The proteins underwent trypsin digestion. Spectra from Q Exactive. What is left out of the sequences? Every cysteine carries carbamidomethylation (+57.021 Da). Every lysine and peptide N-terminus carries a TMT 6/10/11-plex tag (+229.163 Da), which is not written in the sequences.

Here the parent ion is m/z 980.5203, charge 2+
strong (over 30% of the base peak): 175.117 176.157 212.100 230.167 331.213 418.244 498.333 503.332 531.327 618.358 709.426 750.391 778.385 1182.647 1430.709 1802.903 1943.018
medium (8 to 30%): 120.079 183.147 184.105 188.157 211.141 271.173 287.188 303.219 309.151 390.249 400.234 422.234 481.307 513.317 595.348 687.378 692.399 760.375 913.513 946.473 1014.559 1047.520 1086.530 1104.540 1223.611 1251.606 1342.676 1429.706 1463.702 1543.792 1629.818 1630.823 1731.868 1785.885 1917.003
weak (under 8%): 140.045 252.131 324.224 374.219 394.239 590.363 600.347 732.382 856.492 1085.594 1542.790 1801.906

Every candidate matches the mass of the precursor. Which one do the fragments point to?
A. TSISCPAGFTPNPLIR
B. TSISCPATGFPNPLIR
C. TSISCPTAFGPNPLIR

Answer: B, TSISCPATGFPNPLIR.

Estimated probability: 0.99
Peak annotations: y1 (175.117); y4 (498.333); y6 (709.426); y7 (856.492); y8 (913.513); y9 (1014.559); y10 (1085.594); y11 (1182.647); y12 (1342.676); y13 (1429.706); y14 (1542.790); y15 (1629.818); b1 (331.213); b2 (418.244); b3 (531.327); b4 (618.358); b5 (778.385); b7 (946.473); b8 (1047.520); b9 (1104.540); b10 (1251.606); y2-NH3 (271.173); y4-NH3 (481.307); y5-NH3 (595.348); y6-NH3 (692.399); b2-H2O (400.234); b3-H2O (513.317); b4-H2O (600.347); b5-H2O (760.375); b9-H2O (1086.530); a1 (303.219); a2 (390.249); a3 (503.332); a4 (590.363); a5 (750.391); a10 (1223.611); internal PL-CO (183.147); internal PN-CO (184.105); internal PL (211.141); internal PN (212.100); internal PNP (309.151); internal PLI (324.224); internal PNPL (422.234); Imm-F (120.079); tag ion (230.167)